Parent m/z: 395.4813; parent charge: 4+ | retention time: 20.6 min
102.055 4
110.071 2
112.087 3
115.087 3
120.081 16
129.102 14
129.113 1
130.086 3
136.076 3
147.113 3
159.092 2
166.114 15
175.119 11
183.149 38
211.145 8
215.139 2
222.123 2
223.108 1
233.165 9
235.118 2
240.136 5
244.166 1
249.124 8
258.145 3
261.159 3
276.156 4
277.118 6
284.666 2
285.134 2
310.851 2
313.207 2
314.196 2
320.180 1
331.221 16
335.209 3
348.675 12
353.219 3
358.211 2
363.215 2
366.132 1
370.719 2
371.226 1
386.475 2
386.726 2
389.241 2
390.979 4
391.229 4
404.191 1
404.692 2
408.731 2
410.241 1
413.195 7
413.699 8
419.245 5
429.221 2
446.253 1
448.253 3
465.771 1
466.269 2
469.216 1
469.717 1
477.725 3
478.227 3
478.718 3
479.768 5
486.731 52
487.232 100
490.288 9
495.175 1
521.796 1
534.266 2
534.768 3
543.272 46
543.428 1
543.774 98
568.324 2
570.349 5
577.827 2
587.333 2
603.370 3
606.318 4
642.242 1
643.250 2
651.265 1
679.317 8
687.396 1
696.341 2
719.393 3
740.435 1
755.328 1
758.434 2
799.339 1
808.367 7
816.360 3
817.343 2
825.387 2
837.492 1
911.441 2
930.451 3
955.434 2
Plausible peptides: {"EKLGWKPHITLEK": "90%"}
Modified residues: none
Precursor error: +2.0 ppm
Share of listed intensity explained: 13%
Species: Akkermansia muciniphila
Neutral mass: 1577.896 Da
Marked peaks: 102.06 a1, 110.07 immonium H, 129.10 y1-H2O, 130.09 y1-NH3, 147.11 y1, 159.09 immonium W, 240.14 b2-H2O, 258.15 b2, 276.16 y2, 353.22 b3-H2O, 370.72 y6++, 371.23 b3, 389.24 y3, 390.98 p-H2O++++, 391.23 p-NH3++++, 410.24 b4-H2O, 419.25 y7++, 479.77 b8-H2O++, 490.29 y4, 587.33 b10-NH3++, 603.37 y5, 740.44 y6, 837.49 y7

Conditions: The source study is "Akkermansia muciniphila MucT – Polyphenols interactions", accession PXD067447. Sample from Akkermansia muciniphila ATCC BAA-835. Recorded for this sample: strain: MucT (ATCC BAA-835); material: cells; medium: basal medium; treatment: vehicle control; time: 21 h. Proteins were cut into peptides with trypsin. Run on Orbitrap Exploris 480, fragmented with HCD.